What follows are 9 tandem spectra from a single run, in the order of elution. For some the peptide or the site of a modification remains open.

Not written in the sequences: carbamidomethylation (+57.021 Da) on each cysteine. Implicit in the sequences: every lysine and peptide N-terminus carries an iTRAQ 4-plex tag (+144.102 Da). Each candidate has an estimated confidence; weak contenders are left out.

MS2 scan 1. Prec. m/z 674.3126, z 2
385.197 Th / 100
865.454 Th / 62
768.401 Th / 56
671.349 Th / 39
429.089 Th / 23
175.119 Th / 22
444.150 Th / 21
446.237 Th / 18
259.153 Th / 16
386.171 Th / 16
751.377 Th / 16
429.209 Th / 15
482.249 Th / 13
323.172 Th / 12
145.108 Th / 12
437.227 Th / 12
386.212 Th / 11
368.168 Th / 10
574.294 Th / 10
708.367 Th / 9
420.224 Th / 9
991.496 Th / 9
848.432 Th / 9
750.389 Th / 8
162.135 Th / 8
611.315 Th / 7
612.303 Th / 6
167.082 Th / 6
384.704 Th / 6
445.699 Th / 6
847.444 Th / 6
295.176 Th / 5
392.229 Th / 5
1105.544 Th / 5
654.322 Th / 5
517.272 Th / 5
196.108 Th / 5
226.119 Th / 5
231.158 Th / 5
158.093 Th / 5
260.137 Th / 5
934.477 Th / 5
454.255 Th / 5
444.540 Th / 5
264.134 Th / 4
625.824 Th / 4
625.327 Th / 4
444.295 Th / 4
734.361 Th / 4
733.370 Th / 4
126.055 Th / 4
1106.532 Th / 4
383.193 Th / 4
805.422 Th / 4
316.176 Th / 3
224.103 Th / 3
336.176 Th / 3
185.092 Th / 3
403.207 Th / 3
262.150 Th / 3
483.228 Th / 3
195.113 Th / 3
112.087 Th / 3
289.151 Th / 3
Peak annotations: y1 +R 175.119 | y2 +S 262.150 | y4 +PS 446.237 | y5 +A 517.272 | y6 +G 574.294 | y7 +P 671.349 | y7++ 336.176 | y8 +P 768.401 | y8++ 384.704 | y9 +P 865.454 | b1 +N 259.153 | b2 +G 316.176 | y1-NH3 158.093 | y4-NH3 429.209 | y7-NH3 654.322 | y8-H2O 750.389 | y8-NH3 751.377 | y9-H2O 847.444 | y9-NH3 848.432 | y10-H3PO4 934.477 | y11-H3PO4 991.496 | b3-H3PO4 385.197 | b4-H3PO4 482.249 | b7-H3PO4 733.370 | a1 231.158 | parent-H3PO4++ 625.327 | internal PS-H2O 167.082 | internal PS 185.092 | internal PP 195.113 | internal PGA 226.119 | internal PPGA 323.172 | internal PPPGA 420.224 | R-NH3 immonium 112.087 | tag ion 145.108 | parent-H3PO4++ 13C 625.824
Shortlist:
1. NGS(+79.97)PPPGAPSSR	very strong
Formula: C50[13C]3H87N17[15N]O21P
Calculated mass: 1346.6102 Da
Explained intensity: 71%

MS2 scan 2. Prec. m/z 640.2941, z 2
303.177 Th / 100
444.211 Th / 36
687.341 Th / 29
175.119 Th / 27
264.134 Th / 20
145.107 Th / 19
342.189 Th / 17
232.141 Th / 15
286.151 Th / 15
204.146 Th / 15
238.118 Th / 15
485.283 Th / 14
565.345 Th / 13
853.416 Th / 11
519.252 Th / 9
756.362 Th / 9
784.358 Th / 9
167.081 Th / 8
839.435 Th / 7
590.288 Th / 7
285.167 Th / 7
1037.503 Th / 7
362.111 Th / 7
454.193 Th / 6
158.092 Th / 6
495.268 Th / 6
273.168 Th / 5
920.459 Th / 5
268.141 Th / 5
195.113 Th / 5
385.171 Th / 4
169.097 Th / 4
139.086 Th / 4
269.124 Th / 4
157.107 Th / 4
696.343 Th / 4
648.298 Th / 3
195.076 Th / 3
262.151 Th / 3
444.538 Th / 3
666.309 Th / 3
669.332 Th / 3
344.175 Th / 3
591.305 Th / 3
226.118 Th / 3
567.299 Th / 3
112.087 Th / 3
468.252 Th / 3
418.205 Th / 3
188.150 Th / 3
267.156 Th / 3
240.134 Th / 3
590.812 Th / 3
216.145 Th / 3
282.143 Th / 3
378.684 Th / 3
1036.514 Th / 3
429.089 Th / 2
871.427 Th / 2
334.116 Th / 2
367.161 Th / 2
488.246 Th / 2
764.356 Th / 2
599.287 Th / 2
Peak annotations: y1 +R 175.119 | y2 +Q 303.177 | y3 +D 418.205 | y4 +T 519.252 | y5 +A 590.288 | y6 +P 687.341 | y6++ 344.175 | b1 +S 232.141 | y1-H2O 157.107 | y1-NH3 158.092 | y2-H2O 285.167 | y2-NH3 286.151 | y6-H2O 669.332 | y7-H3PO4 756.362 | y7-H3PO4++ 378.684 | y8-H3PO4 853.416 | b4-H3PO4 495.268 | a1 204.146 | parent-H3PO4++ 591.305 | internal PA 169.097 | internal PP 195.113 | internal PPS(+79.97) 362.111 | internal PATD 385.171 | R-NH3 immonium 112.087 | tag ion 145.107
Shortlist:
1. SPPS(+79.97)PATDQR	very strong
Formula: C47[13C]3H83N15[15N]O21P
Calculated mass: 1278.5727 Da
Explained intensity: 57%

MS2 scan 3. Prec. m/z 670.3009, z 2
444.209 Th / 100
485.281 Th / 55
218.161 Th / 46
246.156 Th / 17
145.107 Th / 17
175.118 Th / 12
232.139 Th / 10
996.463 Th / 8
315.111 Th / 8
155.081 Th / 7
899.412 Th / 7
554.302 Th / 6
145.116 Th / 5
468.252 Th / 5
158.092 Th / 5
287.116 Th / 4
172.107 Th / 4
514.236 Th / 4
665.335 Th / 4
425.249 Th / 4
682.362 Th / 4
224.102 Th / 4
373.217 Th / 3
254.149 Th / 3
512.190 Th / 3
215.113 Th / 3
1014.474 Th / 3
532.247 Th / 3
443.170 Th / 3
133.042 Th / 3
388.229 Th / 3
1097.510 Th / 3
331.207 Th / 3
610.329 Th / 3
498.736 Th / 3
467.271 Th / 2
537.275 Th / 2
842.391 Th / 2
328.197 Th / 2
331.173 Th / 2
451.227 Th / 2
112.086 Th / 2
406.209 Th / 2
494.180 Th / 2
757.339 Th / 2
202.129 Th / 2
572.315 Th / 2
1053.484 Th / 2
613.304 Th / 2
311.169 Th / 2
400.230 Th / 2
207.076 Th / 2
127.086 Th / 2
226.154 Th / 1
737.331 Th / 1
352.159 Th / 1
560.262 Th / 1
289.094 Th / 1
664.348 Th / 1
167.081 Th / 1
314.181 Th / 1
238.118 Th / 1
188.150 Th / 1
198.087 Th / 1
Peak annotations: y1 +R 175.118 | y2 +G 232.139 | y3 +V 331.207 | y4 +G 388.229 | y5 +P 485.281 | b1 +T 246.156 | b3 +PG 400.230 | b4 +C 560.262 | y1-NH3 158.092 | y2-NH3 215.113 | y3-NH3 314.181 | y5-NH3 468.252 | y6-H3PO4 554.302 | y7-H3PO4 682.362 | y8-H3PO4 842.391 | y9-H3PO4 899.412 | y10-H3PO4 996.463 | y10-H3PO4++ 498.736 | b6-H3PO4 757.339 | a1 218.161 | internal PG-CO 127.086 | internal PG 155.081 | internal PGV 254.149 | internal CQ 289.094 | internal PGVG 311.169 | internal PGC 315.111 | internal PGCQ 443.170 | R-NH3 immonium 112.086 | C(cam) immonium 133.042 | tag ion 145.107
Shortlist:
1. TPGCQS(+79.97)PGVGR	very strong
Formula: C48[13C]3H87N17[15N]O20PS
Calculated mass: 1338.5873 Da
Explained intensity: 57%

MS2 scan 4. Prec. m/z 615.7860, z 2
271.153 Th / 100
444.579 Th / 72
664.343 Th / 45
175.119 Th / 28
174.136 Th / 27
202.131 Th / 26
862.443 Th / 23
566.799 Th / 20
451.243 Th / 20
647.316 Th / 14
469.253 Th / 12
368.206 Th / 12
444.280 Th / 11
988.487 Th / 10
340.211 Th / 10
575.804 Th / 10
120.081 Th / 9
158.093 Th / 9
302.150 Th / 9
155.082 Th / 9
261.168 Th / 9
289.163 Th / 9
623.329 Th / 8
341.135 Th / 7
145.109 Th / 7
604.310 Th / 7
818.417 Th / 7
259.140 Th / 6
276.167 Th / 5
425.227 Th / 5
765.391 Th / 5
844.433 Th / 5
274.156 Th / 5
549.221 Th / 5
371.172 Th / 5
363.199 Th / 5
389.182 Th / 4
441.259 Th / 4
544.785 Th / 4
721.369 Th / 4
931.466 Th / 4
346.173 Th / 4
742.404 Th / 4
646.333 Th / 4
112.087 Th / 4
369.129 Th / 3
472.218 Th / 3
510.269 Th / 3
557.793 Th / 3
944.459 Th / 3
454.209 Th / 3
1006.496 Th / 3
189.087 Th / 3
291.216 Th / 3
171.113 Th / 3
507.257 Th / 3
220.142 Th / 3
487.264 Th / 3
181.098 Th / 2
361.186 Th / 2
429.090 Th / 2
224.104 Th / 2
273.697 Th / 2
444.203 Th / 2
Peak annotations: y1 +R 175.119 | y2 +T 276.167 | y3 +S 363.199 | y4 +F 510.269 | y6 +PG 664.343 | y7 +T 765.391 | y8 +P 862.443 | b1 +G 202.131 | b2 +S(+79.97) 369.129 | y1-NH3 158.093 | y2-NH3 259.140 | y3-NH3 346.173 | y6-H2O 646.333 | y6-NH3 647.316 | y8-H2O 844.433 | y9-H3PO4 931.466 | b2-H3PO4 271.153 | b3-H3PO4 368.206 | b4-H3PO4 469.253 | b4-H2O 549.221 | b6-H3PO4 623.329 | a1 174.136 | a2 341.135 | parent-H3PO4++ 566.799 | internal PG 155.082 | internal ST 189.087 | internal PGF 302.150 | internal PGFS 389.182 | R-NH3 immonium 112.087 | F immonium 120.081 | tag ion 145.109
Shortlist:
1. GS(+79.97)PTPGFSTR	very strong
Formula: C47[13C]3H80N14[15N]O19P
Calculated mass: 1229.5564 Da
Explained intensity: 64%

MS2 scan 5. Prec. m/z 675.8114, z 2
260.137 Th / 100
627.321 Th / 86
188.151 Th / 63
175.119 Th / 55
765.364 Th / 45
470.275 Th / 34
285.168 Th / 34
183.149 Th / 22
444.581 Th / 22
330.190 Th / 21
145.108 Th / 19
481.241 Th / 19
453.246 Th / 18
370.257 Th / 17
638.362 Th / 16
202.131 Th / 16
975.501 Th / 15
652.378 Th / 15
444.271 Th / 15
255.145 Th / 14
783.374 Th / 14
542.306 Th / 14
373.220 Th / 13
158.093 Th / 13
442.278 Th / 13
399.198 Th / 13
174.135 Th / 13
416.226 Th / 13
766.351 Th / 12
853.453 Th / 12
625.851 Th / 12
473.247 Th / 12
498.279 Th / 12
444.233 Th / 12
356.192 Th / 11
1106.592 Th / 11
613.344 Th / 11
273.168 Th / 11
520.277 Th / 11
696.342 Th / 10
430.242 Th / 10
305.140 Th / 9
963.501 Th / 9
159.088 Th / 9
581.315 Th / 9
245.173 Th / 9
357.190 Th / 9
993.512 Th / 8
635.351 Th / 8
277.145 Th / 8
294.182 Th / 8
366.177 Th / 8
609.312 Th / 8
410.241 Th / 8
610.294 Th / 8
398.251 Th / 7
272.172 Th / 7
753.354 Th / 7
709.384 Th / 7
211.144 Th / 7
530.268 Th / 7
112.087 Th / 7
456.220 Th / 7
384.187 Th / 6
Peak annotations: y1 +R 175.119 | y4 +PGS 416.226 | y5 +G 473.247 | y6 +G 530.268 | y7 +P 627.321 | b1 +D 260.137 | b2 +P 357.190 | b3 +L 470.275 | y1-NH3 158.093 | y4-NH3 399.198 | y5-NH3 456.220 | y7-H2O 609.312 | y7-NH3 610.294 | y8-H3PO4 696.342 | y9-H3PO4 783.374 | y11-H3PO4 993.512 | a3 442.278 | internal PGGPG 366.177 | R-NH3 immonium 112.087 | tag ion 145.108
Shortlist:
1. DPLSS(+79.97)PGGPGSR	strong
2. DPLS(+79.97)SPGGPGSR	very weak
The site of the modification is ambiguous.
Formula: C50[13C]3H88N16[15N]O22P
Calculated mass: 1349.6098 Da
Explained intensity: 41%

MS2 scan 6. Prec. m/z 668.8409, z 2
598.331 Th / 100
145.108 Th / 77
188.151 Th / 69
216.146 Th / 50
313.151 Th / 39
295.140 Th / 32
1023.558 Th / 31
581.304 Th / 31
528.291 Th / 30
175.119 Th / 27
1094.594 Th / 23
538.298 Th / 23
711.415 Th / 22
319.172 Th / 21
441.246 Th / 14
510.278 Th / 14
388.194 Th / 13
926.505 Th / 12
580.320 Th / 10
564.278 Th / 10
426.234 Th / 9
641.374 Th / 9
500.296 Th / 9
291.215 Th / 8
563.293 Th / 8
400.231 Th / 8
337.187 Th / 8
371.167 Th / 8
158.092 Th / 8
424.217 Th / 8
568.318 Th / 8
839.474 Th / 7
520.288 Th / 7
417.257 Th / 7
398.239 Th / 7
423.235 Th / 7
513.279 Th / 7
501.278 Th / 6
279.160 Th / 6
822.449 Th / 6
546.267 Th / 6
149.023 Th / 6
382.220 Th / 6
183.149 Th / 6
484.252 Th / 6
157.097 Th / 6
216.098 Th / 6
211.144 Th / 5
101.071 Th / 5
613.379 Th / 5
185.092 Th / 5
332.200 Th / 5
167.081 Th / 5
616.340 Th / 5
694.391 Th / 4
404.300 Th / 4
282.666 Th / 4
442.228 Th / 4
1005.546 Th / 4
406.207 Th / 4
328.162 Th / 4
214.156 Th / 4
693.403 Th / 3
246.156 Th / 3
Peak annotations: y1 +R 175.119 | y3 +GS 319.172 | b1 +A 216.146 | b3 +PS 400.231 | b4 +Q 528.291 | b5 +L 641.374 | y1-NH3 158.092 | y4-H3PO4 388.194 | y5-H3PO4 501.278 | y6-H3PO4 598.331 | y7-H3PO4 711.415 | y8-H3PO4 839.474 | y9-H3PO4 926.505 | y10-H3PO4 1023.558 | b3-H2O 382.220 | b4-H2O 510.278 | a1 188.151 | a4 500.296 | a5 613.379 | internal PS-CO 157.097 | internal PS-H2O 167.081 | internal LP-CO 183.149 | internal PS 185.092 | internal LP 211.144 | internal SQ 216.098 | internal PSQ-H2O 295.140 | internal PSQ 313.151 | internal PSQL 426.234 | Q immonium 101.071 | tag ion 145.108
Shortlist:
1. APSQLPLS(+79.97)GSR	strong
2. APSQLPLSGS(+79.97)R	very weak
The site of the modification is ambiguous.
Formula: C51[13C]3H94N16[15N]O20P
Calculated mass: 1335.6670 Da
Explained intensity: 70%

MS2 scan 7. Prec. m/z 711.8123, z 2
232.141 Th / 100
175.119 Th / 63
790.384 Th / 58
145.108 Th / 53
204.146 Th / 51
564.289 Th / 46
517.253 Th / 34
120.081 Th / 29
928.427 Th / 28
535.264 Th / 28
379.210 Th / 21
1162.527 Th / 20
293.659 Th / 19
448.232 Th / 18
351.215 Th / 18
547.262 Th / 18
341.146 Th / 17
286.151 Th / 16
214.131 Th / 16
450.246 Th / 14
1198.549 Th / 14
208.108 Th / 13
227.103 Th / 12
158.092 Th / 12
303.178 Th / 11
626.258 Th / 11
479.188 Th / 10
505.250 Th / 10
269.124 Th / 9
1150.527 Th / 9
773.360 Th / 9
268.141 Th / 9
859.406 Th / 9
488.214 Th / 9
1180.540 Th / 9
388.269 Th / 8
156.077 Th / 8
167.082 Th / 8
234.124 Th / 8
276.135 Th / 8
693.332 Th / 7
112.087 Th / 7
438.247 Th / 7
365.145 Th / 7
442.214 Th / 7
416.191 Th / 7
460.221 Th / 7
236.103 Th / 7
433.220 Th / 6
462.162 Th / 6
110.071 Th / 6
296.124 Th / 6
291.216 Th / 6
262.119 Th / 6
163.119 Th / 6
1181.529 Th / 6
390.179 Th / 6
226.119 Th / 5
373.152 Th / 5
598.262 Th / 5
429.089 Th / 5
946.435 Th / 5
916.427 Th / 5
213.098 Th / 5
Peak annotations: y1 +R 175.119 | y2 +Q 303.178 | y3 +F 450.246 | y4 +N 564.289 | y5 +E 693.332 | y6 +P 790.384 | b1 +S 232.141 | b2 +F 379.210 | y1-NH3 158.092 | y2-NH3 286.151 | y3-NH3 433.220 | y4-NH3 547.262 | y6-NH3 773.360 | y7-H3PO4 859.406 | y8-H3PO4 946.435 | b3-H2O 448.232 | b4-H3PO4 535.264 | b9-H3PO4 1150.527 | a1 204.146 | a2 351.215 | a3 438.247 | internal PE 227.103 | internal NF-CO 234.124 | internal NF 262.119 | internal FQ 276.135 | internal PEN 341.146 | internal NFQ 390.179 | internal PENF 488.214 | R-NH3 immonium 112.087 | F immonium 120.081 | tag ion 145.108
Shortlist:
1. SFSS(+79.97)PENFQR	moderate
2. SFS(+79.97)SPENFQR	very weak
The site of the modification is ambiguous.

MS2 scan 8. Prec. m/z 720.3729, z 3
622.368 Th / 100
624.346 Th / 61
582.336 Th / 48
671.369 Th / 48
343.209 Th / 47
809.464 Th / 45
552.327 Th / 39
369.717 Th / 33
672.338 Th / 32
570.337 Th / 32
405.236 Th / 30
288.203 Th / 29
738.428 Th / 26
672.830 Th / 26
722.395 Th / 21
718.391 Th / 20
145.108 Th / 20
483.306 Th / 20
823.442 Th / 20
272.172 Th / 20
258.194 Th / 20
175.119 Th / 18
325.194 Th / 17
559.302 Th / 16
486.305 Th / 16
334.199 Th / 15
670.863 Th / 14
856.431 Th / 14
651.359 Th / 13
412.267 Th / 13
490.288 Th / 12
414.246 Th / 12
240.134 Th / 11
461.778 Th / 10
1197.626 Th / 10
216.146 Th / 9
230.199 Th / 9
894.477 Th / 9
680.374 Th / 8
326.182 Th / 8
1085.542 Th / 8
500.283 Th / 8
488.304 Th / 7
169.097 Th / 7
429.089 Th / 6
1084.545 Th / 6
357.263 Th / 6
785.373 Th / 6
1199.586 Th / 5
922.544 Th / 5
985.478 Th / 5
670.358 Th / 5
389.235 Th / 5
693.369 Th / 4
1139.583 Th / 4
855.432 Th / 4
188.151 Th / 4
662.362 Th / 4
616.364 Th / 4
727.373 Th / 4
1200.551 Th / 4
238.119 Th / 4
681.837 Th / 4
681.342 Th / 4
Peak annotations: y1 +R 175.119 | y3 +PA 343.209 | y4 +A 414.246 | y6 +PA 582.336 | b1 +A 216.146 | b3 +PV 412.267 | b4 +A 483.306 | b5 +S 570.337 | b7 +PA 738.428 | b8 +A 809.464 | b9 +L 922.544 | y3-H2O 325.194 | y3-NH3 326.182 | y7-H3PO4 651.359 | y8-H3PO4 722.395 | y9-H3PO4 823.442 | y10-H3PO4 894.477 | y13-H3PO4 1139.583 | b5-H2O 552.327 | a1 188.151 | internal PAA 240.134 | tag ion 145.108
Shortlist:
1. APVASPAALGSTATAS(+79.97)PAAPAR	very strong
Formula: C87[13C]3H152N26[15N]O32P
Calculated mass: 2158.0905 Da
Explained intensity: 40%

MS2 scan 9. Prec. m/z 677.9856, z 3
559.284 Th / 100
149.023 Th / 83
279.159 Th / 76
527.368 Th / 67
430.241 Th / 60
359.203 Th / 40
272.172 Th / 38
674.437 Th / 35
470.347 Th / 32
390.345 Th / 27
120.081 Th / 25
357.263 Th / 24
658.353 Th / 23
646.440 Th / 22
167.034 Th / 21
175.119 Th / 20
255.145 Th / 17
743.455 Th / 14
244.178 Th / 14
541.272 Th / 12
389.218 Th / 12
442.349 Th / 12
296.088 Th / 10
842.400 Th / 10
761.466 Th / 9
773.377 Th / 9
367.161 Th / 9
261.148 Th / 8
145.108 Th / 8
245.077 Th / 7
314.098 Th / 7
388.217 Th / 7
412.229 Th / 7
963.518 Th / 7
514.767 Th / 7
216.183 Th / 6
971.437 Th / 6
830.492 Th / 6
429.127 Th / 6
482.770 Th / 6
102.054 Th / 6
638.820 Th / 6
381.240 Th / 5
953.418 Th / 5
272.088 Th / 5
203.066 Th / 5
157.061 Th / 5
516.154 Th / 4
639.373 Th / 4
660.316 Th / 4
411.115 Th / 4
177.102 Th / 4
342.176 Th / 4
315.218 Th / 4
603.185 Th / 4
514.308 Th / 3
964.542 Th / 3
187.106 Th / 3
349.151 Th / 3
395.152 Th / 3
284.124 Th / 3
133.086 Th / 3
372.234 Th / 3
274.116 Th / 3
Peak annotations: y1 +R 175.119 | y2 +P 272.172 | y3 +S 359.203 | y4 +A 430.241 | y5 +E 559.284 | y6 +V 658.353 | y7 +D 773.377 | b1 +V 244.178 | b2 +L 357.263 | b3 +L 470.347 | b4 +G 527.368 | b5 +F 674.437 | b6 +S 761.466 | b8 +SD 963.518 | y2-NH3 255.145 | y3-NH3 342.176 | y4-H2O 412.229 | y5-H2O 541.272 | y8-H3PO4 842.400 | y9-H3PO4 971.437 | b6-H2O 743.455 | b7-H2O 830.492 | a1 216.183 | a3 442.349 | a5 646.440 | internal SD 203.066 | internal DE 245.077 | E immonium 102.054 | F immonium 120.081 | tag ion 145.108
Shortlist:
1. VLLGFSSDES(+79.97)DVEASPR	very strong
Formula: C81[13C]3H135N21[15N]O34P
Calculated mass: 2030.9320 Da
Explained intensity: 64%

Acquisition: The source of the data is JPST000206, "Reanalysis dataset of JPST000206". Source organism: Homo sapiens. IMAC phosphopeptide enrichment, iTRAQ labelling (metastatic 116/117, parent 114/115), SCX fractionation, reversed-phase LC-MS/MS on LTQ Orbitrap Velos with HCD or CID fragmentation. Sample details: strain: HCT116; material: cells; extract: IMAC phosphopeptide enrichment; itraq mix: metastatic clone (116, 117) and non-metastatic parent clone (114, 115). Enzyme used for proteolysis: trypsin. Spectra were acquired on LTQ Orbitrap Velos.